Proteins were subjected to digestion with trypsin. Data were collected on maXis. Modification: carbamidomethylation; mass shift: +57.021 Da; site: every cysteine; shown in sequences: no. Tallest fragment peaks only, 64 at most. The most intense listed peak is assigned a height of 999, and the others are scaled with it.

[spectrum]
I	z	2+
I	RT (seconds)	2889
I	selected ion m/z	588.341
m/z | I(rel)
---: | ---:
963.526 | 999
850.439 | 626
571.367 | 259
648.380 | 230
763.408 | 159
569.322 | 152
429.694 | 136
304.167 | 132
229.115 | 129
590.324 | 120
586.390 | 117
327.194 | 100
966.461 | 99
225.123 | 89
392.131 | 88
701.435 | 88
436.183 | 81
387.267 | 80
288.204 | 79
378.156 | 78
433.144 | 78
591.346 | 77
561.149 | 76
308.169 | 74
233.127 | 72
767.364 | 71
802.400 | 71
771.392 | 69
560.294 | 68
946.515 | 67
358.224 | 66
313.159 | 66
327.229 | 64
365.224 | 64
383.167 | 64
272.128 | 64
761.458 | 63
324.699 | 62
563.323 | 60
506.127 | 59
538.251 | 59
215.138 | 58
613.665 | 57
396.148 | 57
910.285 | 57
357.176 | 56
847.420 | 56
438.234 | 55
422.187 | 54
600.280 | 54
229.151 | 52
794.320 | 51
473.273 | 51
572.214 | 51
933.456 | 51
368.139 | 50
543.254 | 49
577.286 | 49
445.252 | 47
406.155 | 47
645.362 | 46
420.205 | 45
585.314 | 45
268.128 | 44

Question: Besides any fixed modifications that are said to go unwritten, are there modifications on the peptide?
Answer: No, nothing to report.

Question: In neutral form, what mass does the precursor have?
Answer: In daltons, 1174.667, from (m/z − 1.00728) × 2.

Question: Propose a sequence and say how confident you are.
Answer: LVLSDNFVIR (prob. 0.99)

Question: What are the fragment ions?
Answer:
288.20	y_2
324.70	y_5++
387.27	y_3
648.38	y_5
763.41	y_6
771.39	b_7-H2O
850.44	y_7
963.53	y_8

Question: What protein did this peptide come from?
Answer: Pentatricopeptide repeat-containing protein At3g48250, chloroplastic (At3g48250, Q9STK5), residues 222 to 231; it is shared, with other genes numbering 2.

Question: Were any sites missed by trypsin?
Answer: None were missed.

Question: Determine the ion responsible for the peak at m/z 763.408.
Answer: It is y_6 at m/z 763.408: the last 6 residues (DNFVIR), charge 1+.

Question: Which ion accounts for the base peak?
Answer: For m/z 963.526, the assignment is y_8: the last 8 residues (LSDNFVIR), charge 1+.